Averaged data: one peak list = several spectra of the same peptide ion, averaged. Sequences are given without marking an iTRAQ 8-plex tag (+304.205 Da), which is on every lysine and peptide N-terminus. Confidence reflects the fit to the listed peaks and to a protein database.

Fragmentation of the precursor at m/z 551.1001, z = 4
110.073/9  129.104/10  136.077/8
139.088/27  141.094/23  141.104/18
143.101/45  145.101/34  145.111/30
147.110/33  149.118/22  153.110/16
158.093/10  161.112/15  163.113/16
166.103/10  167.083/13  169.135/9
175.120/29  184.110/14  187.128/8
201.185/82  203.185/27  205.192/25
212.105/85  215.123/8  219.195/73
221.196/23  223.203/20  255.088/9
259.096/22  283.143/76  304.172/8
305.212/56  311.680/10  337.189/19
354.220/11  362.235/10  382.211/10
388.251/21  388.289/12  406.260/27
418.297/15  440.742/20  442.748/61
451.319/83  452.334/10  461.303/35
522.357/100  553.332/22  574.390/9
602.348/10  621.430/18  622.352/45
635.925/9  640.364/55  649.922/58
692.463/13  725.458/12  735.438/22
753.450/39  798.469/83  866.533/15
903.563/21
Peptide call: TFSIIKPNAVAK
Assignment confidence: very strong
Theoretical neutral mass: 2200.3712 Da | Intensity explained: 38% | Protein: Nucleoside diphosphate kinase (ndk, P0A763) | Location: 6-17 | Species: Escherichia coli | Order not shown by the fragments: P7-N8
Assigned peaks:
451.319  y1 +K
522.357  y2 +A
621.430  y3 +V
692.463  y4 +A
903.563  y6 +PN
406.260  b1 +T
553.332  b2 +F
640.364  b3 +S
753.450  b4 +I
866.533  b5 +I
649.922  b6++ +K
622.352  b3-H2O
735.438  b4-H2O
725.458  a4
283.143  PNA internal
382.211  PNAV internal
305.212  intact tag

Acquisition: Biological source: Escherichia coli. These are HCD spectra.